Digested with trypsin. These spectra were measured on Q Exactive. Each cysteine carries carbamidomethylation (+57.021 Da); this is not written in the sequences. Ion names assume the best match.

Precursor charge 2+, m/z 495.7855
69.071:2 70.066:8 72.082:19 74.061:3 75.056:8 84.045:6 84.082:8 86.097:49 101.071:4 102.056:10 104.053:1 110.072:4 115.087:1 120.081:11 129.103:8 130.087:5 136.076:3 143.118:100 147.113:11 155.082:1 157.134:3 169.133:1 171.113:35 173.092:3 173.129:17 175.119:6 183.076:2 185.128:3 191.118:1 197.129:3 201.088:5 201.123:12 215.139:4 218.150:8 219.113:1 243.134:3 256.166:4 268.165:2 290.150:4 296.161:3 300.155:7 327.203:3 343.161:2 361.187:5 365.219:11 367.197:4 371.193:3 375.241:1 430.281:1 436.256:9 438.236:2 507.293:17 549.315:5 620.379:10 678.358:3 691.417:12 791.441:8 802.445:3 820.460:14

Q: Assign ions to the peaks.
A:
143.118: a2
86.097: imm L/I
171.113: b2
507.293: y5
820.460: y8
201.123: y2-NH3
691.417: y7
120.081: imm F
365.219: y3
147.113: y1
102.056: imm E
620.379: y6
436.256: y4
129.103: y1-H2O
84.082: imm K-NH3
218.150: y2
300.155: b3
84.045: imm E-H2O
361.187: internal-AAFA
130.087: y1-NH3
201.088: internal-EA
215.139: internal-IE-CO
256.166: internal-AIA
290.150: internal-AAF
371.193: b4
327.203: internal-AIAA
173.092: internal-EA-CO
185.128: internal-AI
157.134: internal-AI-CO
243.134: internal-IE
802.445: y8-H2O
183.076: internal-EA-H2O
219.113: internal-AF
191.118: internal-AF-CO

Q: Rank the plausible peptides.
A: GIEAIAAFAK
Estimated probability: 99%

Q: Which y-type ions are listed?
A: y1, y2, y3, y4, y5, y6, y7 and y8.

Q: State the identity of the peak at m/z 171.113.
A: You are looking at b2 at m/z 171.113, which corresponds to the first 2 residues (GI), charge 1+.

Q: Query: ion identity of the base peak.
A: The annotation at m/z 143.118 is a2, which stands for the first 2 residues (GI), charge 1+, minus CO.

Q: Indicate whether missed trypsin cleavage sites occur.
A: Count: 0.